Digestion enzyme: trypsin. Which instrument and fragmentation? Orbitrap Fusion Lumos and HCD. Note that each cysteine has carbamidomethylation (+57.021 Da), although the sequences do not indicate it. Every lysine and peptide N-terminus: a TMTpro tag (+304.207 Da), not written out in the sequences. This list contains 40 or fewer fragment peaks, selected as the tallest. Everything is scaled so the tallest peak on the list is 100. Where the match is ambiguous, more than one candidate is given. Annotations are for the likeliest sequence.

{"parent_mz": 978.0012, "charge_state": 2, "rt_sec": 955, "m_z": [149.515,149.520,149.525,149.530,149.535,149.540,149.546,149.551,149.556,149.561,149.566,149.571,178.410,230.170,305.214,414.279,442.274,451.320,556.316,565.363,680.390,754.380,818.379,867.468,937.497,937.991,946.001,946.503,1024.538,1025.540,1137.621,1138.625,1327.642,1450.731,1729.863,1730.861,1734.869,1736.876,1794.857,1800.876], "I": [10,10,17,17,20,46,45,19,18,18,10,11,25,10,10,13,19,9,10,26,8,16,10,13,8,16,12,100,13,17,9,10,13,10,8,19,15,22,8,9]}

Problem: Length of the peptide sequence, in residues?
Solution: The peptide has 11 residues.

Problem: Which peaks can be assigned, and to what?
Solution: y1+ +K at 451.320, y2+ +N at 565.363, y3+ +D at 680.390, y6+ +GTW at 1024.538, y7+ +I at 1137.621, b1+ +H at 442.274, b2+ +N at 556.316, b4+ +M(+15.99)D at 818.379, b4-CH4SO+ at 754.380, b5-CH4SO+ at 867.468, b7-CH4SO+ at 1025.540, a1+ at 414.279, parent-CH4SO++ at 946.001, tag ion at 305.214, y7+ iso1 at 1138.625

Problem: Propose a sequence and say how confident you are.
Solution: HNM(+15.99)DIGTWDNK
Conf.: very strong
Other contenders: none found